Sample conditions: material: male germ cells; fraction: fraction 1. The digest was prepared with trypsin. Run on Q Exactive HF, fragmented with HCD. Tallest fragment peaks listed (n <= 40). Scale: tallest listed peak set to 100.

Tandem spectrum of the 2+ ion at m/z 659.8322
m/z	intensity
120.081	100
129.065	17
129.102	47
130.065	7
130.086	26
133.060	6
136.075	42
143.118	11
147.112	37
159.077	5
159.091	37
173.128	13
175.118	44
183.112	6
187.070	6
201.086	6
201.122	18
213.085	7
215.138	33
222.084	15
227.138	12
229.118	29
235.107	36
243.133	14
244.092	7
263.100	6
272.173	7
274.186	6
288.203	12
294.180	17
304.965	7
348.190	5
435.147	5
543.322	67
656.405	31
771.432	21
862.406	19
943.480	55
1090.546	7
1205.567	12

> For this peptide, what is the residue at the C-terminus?
Arginine, i.e. R.

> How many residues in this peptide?
The peptide has 12 residues.

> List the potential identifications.
LN[Deamidated]FGDDIPSALR, 0.99

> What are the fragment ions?
120.081 = imm F, 159.077 = int(SA), 175.118 = y1, 201.122 = a2, 229.118 = b2, 235.107 = int(N[Deamidated]F-CO), 263.100 = int(N[Deamidated]F), 288.203 = y2, 348.190 = a3, 435.147 = int(N[Deamidated]FGD), 543.322 = y5, 656.405 = y6, 771.432 = y7, 943.480 = y9, 1090.546 = y10, 1205.567 = y11

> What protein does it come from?
E3 ubiquitin-protein ligase CHIP (Stub1, Q9WUD1), residues 130 to 141.

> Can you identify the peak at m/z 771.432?
Identity of m/z 771.432: y7 - the last 7 residues (DIPSALR), charge 1+.